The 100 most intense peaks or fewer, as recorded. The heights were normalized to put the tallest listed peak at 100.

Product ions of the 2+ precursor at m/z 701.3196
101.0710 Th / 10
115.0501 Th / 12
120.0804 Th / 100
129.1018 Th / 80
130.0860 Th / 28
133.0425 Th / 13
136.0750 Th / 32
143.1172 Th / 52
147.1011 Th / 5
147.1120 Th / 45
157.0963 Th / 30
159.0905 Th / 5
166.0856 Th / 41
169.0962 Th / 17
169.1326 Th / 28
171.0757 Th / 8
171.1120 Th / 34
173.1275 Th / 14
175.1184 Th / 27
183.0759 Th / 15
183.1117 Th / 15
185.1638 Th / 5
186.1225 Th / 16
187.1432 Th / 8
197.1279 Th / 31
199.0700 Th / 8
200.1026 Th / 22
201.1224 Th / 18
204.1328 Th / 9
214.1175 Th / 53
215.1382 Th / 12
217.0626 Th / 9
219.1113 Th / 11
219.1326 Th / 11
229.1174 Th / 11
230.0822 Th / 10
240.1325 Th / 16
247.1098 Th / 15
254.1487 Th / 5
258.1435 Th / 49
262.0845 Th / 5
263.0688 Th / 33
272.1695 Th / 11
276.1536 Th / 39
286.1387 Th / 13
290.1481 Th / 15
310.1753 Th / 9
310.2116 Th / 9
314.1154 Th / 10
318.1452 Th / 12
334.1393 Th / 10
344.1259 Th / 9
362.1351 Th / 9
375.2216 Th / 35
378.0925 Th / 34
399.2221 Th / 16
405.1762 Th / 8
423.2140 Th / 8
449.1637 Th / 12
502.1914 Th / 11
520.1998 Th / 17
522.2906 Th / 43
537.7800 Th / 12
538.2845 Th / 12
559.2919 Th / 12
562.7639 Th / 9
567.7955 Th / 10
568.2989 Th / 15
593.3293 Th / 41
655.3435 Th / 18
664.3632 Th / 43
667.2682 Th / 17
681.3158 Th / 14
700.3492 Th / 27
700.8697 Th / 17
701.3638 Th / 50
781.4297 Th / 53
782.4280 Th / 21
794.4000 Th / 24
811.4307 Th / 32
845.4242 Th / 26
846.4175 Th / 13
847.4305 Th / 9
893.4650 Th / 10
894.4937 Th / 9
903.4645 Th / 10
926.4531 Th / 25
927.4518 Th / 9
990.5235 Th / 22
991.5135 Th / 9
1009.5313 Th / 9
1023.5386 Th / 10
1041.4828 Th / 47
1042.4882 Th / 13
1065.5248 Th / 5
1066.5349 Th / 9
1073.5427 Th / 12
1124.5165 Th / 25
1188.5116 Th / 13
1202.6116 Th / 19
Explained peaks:
147.1120,y1 +K
276.1536,y2 +E
375.2216,y3 +V
522.2906,y4 +F
593.3293,y5 +A
664.3632,y6 +A
811.4307,y7 +F
926.4531,y8 +D
1041.4828,y9 +D
1188.5116,y10 +M(+15.99)
115.0501,b1 +(+43.01)-A
214.1175,b2 +V
129.1018,y1-H2O
130.0860,y1-NH3
258.1435,y2-H2O
794.4000,y7-NH3
1124.5165,y10-CH4SO
186.1225,a2
290.1481,FAA internal
334.1393,DFA internal
362.1351,VM(+15.99)D internal
378.0925,M(+15.99)DD internal
405.1762,DFAA internal
449.1637,DDFA internal
120.0804,immonium F
927.4518,y8 M+1
1042.4882,y9 M+1
Match: (+43.01)-AVM(+15.99)DDFAAFVEK
Assignment confidence: high, 85%
Next best: something unlisted [very low, 15%]
Formula: C62H92N14O21S | Calculated monoisotopic mass: 1400.6282 Da | Precursor mass error: -2.5 ppm | Matched intensity: 42% | Bonds covered: 11 of 11 | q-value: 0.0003 | Protein: Albumin (ALB, P02768) | Residues whose order the peaks leave open: none

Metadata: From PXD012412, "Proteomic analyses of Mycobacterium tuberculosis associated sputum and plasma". Organisms in this study: Mycobacterium tuberculosis and Homo sapiens. Recorded for this sample: extract: FASP tryptic digest. The proteins had been digested by trypsin. Mass spectrometer Q Exactive, fragmentation HCD.